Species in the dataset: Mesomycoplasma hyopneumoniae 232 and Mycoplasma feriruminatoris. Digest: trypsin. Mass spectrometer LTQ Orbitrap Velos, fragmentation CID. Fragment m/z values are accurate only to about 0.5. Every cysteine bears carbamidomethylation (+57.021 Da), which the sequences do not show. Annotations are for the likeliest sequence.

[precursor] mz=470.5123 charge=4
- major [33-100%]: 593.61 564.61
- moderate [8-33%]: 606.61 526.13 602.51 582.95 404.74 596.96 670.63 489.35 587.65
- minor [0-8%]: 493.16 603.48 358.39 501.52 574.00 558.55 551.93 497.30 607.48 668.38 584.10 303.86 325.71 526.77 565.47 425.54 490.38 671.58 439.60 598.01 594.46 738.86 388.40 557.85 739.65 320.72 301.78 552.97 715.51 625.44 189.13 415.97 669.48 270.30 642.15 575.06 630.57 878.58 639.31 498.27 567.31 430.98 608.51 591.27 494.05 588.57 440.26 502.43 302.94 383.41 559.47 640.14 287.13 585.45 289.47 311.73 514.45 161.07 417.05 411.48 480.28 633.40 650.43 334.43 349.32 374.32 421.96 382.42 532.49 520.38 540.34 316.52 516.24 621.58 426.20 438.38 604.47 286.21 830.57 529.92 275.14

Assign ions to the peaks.
y17+++ (593.61); y16+++ (564.61); y11++ (606.61); y15+++ (526.13); y5 (602.51); b12++ (582.95); y11+++ (404.74); y13++ (670.63); y4 (489.35); y5 iso1 (603.48); y6++ (358.39); y9++ (501.52); b7 (668.38); y4 iso1 (490.38); y14++ (738.86); y3 (388.40); y10++ (557.85); y5++ (301.78); y6 (715.51); b7 iso1 (669.48)

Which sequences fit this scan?
TSDVHGAPLGNDILTLKK
Estimated confidence: very strong

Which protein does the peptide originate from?
transketolase (tktA, Q600M4, Mesomycoplasma hyopneumoniae), residues 251 to 268.

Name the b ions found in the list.
b7 and b12.

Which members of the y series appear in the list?
y3, y4, y5, y6, y9, y10, y11, y13, y14, y15, y16 and y17.